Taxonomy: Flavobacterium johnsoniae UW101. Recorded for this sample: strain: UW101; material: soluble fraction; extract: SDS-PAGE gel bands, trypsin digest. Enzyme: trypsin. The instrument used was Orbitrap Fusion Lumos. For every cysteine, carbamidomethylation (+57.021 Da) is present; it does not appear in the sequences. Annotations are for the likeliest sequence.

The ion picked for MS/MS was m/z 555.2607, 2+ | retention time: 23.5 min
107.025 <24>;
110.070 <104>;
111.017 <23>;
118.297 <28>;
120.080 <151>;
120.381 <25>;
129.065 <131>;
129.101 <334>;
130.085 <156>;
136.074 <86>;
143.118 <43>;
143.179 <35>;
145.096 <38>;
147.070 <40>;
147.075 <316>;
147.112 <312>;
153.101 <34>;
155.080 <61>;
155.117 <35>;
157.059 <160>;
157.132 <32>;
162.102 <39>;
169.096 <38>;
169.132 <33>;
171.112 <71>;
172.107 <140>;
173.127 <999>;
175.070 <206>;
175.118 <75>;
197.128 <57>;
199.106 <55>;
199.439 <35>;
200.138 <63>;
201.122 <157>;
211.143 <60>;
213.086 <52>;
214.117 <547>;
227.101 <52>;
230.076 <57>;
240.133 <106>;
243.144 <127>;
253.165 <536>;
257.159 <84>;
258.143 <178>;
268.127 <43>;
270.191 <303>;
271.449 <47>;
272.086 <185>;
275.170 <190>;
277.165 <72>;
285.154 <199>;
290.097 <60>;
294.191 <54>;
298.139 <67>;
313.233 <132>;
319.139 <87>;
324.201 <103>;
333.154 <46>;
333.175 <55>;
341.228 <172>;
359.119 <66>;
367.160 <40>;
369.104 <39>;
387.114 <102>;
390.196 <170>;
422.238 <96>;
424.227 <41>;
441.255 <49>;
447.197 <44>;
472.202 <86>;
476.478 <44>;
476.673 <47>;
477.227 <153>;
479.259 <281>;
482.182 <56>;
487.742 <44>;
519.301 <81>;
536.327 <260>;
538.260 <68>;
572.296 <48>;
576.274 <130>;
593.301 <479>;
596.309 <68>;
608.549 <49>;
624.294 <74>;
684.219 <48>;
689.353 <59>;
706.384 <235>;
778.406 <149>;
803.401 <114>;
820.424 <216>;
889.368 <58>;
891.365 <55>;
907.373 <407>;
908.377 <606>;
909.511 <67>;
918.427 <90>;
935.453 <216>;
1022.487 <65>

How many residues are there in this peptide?
Its length is 10 residues.

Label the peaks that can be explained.
147.112 y1, 275.170 y2, 422.238 y3, 479.259 y4, 593.301 y5, 706.384 y6, 820.424 y7, 935.453 y8, 1022.487 y9, 175.070 b2, 290.097 b3, 129.101 y1-18, 130.085 y1-17, 257.159 y2-18, 258.143 y2-17, 576.274 y5-17, 689.353 y6-17, 803.401 y7-17, 918.427 y8-17, 157.059 b2-18, 272.086 b3-18, 387.114 b4-17, 147.075 a2, 285.154 LNG internal, 319.139 NGF internal, 333.154 GFQ internal, 447.197 NGFQ internal, 120.080 F immonium

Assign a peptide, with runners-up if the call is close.
SSDNLNGFQK, 99%

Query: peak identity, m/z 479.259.
At m/z 479.259 the ion is y4, which denotes the last 4 residues (GFQK), charge 1+.

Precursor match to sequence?
Theory gives m/z 555.2647; the error is then -7.3 ppm.

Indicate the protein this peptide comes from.
Hypothetical lipoprotein (Fjoh_2474, A5FH13), residues 157 to 166.

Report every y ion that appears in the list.
y1, y2, y3, y4, y5, y6, y7, y8 and y9.